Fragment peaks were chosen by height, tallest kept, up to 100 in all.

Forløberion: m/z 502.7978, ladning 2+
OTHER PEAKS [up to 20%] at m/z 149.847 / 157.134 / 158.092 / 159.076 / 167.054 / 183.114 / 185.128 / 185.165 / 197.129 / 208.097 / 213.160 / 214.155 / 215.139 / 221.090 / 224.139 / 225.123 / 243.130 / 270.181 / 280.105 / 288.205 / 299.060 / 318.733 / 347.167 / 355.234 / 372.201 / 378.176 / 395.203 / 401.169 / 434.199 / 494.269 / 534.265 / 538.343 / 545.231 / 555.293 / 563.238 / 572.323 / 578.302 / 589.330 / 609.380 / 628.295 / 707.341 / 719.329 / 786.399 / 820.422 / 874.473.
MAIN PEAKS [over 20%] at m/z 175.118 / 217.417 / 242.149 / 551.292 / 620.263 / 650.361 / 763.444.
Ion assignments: internal LA-CO 157.134; y1-NH3+ 158.092; y1+ 175.118; internal LA 185.128; a2+ 214.155; internal GY 221.090; b2-H2O+ 224.139; b2-NH3+ 225.123; b2+ 242.149; b3+ 355.234; y3-NH3+ 378.176; y3+ 395.203; y6+ 650.361; y7+ 763.444
ID: QLLAALGYR - 75%; else LQLAALGYR - 15%
Two adjacent residues could be the other way round.

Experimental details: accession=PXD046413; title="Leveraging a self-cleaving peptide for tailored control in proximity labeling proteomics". organism=Homo sapiens. Recorded for this sample: material: cells; extract: streptavidin pull-down of biotinylated proteins. For digestion, trypsin was used. MS/MS acquired on Q Exactive HF. These are deconvoluted peaks, so an ion of higher charge, the precursor included, can appear at its 1+ m/z.